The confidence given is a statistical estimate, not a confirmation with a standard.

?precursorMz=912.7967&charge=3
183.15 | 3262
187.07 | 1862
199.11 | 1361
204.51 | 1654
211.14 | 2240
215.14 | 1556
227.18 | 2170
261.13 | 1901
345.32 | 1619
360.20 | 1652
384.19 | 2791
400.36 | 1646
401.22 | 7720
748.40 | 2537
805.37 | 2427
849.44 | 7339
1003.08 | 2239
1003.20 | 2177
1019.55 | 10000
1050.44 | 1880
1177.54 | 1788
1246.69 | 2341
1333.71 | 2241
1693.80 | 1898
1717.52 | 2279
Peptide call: LM[Oxidation]TTNDILIGGEESGGIGITSFLPER [strong]
Elemental formula: C118H194N30O42S | Precursor mass error: -0.2 ppm | Share of listed intensity explained: 71% | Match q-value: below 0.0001 | Protein's organism: Chlorobaculum tepidum | Stretches of unproven order: L1-M2, T3-I7, L8-E13, G15-I17, G18-I19, S21-L23, P24-R26
Annotation:
183.15: int LP-CO
187.07: int GE
211.14: int LP
215.14: int IT
227.18: int IL
261.13: b2
384.19: y3-NH3
401.22: y3
748.40: y6
805.37: b7
849.44: y7
1019.55: y9
1246.69: y12
1333.71: y13

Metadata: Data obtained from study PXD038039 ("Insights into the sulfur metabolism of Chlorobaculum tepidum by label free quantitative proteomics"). organism=Chlorobaculum tepidum TLS. Sample conditions: material: whole cell lysate; time: 40 hours post incubation. Proteins were digested with trypsin. Frag. method: HCD.